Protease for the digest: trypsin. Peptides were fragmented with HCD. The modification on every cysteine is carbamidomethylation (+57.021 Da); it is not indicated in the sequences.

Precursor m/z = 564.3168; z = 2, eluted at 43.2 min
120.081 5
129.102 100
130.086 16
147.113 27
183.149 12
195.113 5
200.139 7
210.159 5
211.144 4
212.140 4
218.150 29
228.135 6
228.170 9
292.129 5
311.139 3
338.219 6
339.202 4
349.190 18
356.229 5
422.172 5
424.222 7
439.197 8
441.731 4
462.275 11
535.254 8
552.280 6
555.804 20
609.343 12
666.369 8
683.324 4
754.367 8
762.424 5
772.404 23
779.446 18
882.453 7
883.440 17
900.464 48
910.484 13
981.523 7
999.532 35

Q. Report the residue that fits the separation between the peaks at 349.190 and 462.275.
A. The difference is 113.085, which corresponds to leucine or isoleucine (L/I), residue mass 113.084.

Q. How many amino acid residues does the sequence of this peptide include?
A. 9 residues.

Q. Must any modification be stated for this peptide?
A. Modifications to report: none.

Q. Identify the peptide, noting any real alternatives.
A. KVQYFLMAK (0.99)

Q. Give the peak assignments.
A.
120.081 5 imm(F)
129.102 100 y1-H2O
130.086 16 y1-NH3
147.113 27 y1
183.149 12 unknown
195.113 5 unknown
200.139 7 y2-H2O
210.159 5 b2-H2O
211.144 4 b2-NH3
212.140 4 unknown
218.150 29 y2
228.135 6 int. VQ
228.170 9 b2
292.129 5 int. QY
311.139 3 int. YF
338.219 6 b3-H2O
339.202 4 b3-NH3
349.190 18 y3
356.229 5 b3
422.172 5 unknown
424.222 7 int. YFL
439.197 8 int. QYF
441.731 4 unknown
462.275 11 y4
535.254 8 unknown
552.280 6 int. QYFL
555.804 20 precursor-NH3 2+
609.343 12 y5
666.369 8 unknown
683.324 4 unknown
754.367 8 unknown
762.424 5 b6-NH3
772.404 23 y6
779.446 18 b6
882.453 7 unknown
883.440 17 y7-NH3
900.464 48 y7
910.484 13 b7
981.523 7 b8
999.532 35 y8

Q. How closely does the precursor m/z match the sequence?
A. Since the calculated m/z is 564.3177, the error works out to -1.6 ppm.

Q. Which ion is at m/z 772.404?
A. Assignment for m/z 772.404: y6, i.e. the last 6 residues (YFLMAK), charge 1+.

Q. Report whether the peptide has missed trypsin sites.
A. Cleavage was missed after K1, for a total of 1.

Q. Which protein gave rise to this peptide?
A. Laforin (EPM2A, O95278), residues 291 to 299.